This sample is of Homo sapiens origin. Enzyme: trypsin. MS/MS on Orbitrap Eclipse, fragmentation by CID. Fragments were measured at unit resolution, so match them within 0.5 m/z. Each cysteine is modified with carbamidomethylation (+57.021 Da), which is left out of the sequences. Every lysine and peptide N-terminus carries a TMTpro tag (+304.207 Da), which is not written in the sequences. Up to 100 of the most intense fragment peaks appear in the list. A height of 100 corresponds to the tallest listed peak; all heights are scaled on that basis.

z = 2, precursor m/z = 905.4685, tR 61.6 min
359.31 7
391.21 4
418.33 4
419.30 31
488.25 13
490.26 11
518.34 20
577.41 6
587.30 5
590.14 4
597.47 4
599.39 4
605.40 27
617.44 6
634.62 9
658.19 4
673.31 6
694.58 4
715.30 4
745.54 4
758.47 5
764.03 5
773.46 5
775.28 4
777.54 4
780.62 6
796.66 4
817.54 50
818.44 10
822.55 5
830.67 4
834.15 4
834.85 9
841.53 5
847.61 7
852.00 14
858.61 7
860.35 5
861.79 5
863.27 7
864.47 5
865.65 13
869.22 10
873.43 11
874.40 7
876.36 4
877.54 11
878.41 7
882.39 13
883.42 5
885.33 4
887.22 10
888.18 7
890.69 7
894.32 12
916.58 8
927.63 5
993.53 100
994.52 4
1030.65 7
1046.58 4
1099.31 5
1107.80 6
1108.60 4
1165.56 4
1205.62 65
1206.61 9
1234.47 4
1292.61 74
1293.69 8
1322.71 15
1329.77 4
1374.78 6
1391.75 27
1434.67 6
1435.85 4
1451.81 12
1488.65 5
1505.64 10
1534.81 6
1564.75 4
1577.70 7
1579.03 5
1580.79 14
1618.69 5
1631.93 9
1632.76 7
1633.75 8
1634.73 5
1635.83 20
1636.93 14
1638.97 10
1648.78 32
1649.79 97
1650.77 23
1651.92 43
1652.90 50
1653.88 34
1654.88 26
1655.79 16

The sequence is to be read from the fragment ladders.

The precursor at m/z 905.4685, charge 2+, has a neutral mass of 1808.922 Da.

The y ions, taken from the C-terminus, build up from water plus a proton (19.018):
y(n) 359.31: +340.29 = a stretch that the mass alone does not identify
y(n) 488.25: +128.94 = E
y(n) 617.44: +129.19 = E
y(n) 894.32: +276.88 = perhaps N + Y (order unknown)
y(n) 993.53: +99.21 = V
y(n) 1205.62: +212.09 = perhaps D + P, or L/I + V (order unknown)
y(n) 1292.61: +86.99 = S
y(n) 1391.75: +99.14 = V
Whole peptide (MH+) minus the last y ion: 418.18 = N with the terminal +304.21

The b series is read from the N-terminus and starts from a proton (1.007):
b1 419.30: +418.29 = N with the terminal +304.21
b2 518.34: +99.04 = V
b3 605.40: +87.06 = S
b5 817.54: +212.14 = perhaps D + P, or L/I + V (order unknown)
b6 916.58: +99.04 = V
b7 1030.65: +114.07 = N
b9 1322.71: +292.06 = perhaps E + Y (order unknown)
b10 1451.81: +129.10 = E
b11 1564.75: +112.94 = L/I
b12 1635.83: +71.08 = A
From the final b ion to the full peptide (MH+, water subtracted): 156.09 = R

Between the cleavages of b 1030.65 and y 617.44, by the precursor mass: 162.85 = Y

Result: NVS[212.14]VNYEELAR, incomplete where a mass is shown. L = Leu or Ile.

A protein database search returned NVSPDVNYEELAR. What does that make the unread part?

212.14 Da is PD, whose residues add up to 212.080.
Whole peptide: calculated 1808.923 Da, measured 1808.922.

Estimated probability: 0.99
Peak labels:
359.31 → y3
419.30 → b1
488.25 → y4
490.26 → a2
518.34 → b2
577.41 → a3
587.30 → b3-H2O
599.39 → y5-H2O
605.40 → b3
617.44 → y5
817.54 → b5
818.44 → b5 iso1
877.54 → y7-NH3
878.41 → y7-NH3 iso1
894.32 → y7
916.58 → b6
993.53 → y8
994.52 → y8 iso1
1030.65 → b7
1205.62 → y10
1206.61 → y10 iso1
1292.61 → y11
1293.69 → y11 iso1
1322.71 → b9
1374.78 → y12-NH3
1391.75 → y12
1434.67 → b10-NH3
1435.85 → b10-NH3 iso1
1451.81 → b10
1564.75 → b11
1635.83 → b12
1636.93 → b12 iso1